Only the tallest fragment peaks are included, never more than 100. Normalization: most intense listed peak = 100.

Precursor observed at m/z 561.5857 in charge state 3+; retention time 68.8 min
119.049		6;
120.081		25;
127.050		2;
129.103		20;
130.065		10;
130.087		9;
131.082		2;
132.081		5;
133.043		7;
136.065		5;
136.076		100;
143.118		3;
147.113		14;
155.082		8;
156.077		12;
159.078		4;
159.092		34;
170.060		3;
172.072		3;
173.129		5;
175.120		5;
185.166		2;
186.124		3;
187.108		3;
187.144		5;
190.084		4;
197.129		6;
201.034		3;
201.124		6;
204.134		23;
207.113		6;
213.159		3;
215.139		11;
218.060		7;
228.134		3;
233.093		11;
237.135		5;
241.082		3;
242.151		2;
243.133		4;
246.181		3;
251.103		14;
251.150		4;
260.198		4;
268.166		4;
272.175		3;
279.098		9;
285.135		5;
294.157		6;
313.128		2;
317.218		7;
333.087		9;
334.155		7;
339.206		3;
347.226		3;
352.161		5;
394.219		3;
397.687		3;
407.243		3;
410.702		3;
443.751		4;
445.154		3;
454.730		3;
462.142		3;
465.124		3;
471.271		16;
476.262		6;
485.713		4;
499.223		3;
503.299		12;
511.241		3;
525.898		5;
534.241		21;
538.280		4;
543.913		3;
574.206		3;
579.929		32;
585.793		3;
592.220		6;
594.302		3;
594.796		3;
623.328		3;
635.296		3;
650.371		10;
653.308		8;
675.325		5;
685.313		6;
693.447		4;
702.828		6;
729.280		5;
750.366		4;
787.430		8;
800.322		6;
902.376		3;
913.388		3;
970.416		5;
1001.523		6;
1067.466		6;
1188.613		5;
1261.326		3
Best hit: YDGC(+57.02)WDVHFWLGK
ID confidence: confident, 99%
Also possible: none
PTMs: carbamidomethylation on C4
Theoretical neutral mass: 1681.7347 Da
Intensity explained: 49%
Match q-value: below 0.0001
Measured neutral mass: 1681.735 Da
Order taken from the database: Y1-D2, G3-C4
Interpreted peaks: {"imm. F": 120.081, "y1-H2O": 129.103, "y1-NH3": 130.087, "imm. C(cam)": 133.043, "imm. Y": 136.076, "y1": 147.113, "imm. W": 159.092, "y2-H2O": 186.124, "y2-NH3": 187.108, "y2": 204.134, "internal GC(+57.02)": 218.060, "internal VH": 237.135, "a2": 251.103, "b2": 279.098, "internal HF": 285.135, "y3": 317.218, "internal DGC(+57.02)": 333.087, "internal FW": 334.155, "internal DVH": 352.161, "y6++": 394.219, "y7++": 443.751, "internal C(+57.02)WD": 462.142, "y4": 503.299, "y9-NH3++": 585.793, "y9++": 594.302, "y5": 650.371, "y11++": 702.828, "y6": 787.430, "y8": 1001.523}

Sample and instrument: The peptides result from digestion with trypsin. Fragmentation was carried out by HCD.